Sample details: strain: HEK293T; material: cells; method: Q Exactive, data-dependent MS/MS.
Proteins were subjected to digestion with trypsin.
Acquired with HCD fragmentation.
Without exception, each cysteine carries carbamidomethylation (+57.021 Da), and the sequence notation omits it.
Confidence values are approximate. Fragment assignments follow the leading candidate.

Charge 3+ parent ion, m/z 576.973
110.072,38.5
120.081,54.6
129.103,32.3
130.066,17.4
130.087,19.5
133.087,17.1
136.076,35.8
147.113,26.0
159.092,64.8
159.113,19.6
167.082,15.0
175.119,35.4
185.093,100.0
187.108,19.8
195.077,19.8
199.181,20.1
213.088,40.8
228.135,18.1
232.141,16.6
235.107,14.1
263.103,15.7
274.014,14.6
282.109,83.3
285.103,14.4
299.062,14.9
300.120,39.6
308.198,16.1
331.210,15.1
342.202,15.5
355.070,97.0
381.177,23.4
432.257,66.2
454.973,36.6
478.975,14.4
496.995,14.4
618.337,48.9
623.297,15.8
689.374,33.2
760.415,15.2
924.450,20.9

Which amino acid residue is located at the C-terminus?
The residue is arginine (R).

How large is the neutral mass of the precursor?
1727.897 Da; that is (m/z − 1.00728) times 3.

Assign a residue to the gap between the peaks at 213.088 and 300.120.
The distance between the peaks is 87.032, which fits the residue mass of serine (S), 87.032.

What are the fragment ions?
159.092 [imm(W)]; 159.113 [int SV-CO]; 175.119 [y1]; 185.093 [a2]; 187.108 [int SV]; 195.077 [b2-H2O]; 213.088 [b2]; 232.141 [y2]; 282.109 [b3-H2O]; 300.120 [b3]; 331.210 [y3]; 381.177 [b4-H2O]; 432.257 [y4]; 618.337 [y5]; 689.374 [y6]; 760.415 [y7]

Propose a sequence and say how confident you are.
1. DPSVVVRDTAAWTVGR: 99%

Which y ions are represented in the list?
y1, y2, y3, y4, y5, y6 and y7.

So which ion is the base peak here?
The peak at m/z 185.093 is a2: the first 2 residues (DP), charge 1+, minus CO.

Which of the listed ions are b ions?
b2 and b3.

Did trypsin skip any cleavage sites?
1 (after R7).